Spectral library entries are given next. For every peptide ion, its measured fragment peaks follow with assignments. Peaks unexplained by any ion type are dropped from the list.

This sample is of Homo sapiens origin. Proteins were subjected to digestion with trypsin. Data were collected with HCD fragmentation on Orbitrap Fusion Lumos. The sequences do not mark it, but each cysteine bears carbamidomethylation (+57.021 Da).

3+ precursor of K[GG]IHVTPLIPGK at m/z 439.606
[129.102, 3115] <y1-H2O>,[130.086, 1413] <y1-NH3>,[147.112, 1658] <y1>,[186.123, 4062] <y2-H2O>,[204.134, 2042] <y2>,[301.187, 10000] <y3>,[312.707, 1175] <y6^2+>,[414.272, 1603] <y4>
[624.406, 2332] <y6>
Confidence in the match: almost certain, 99%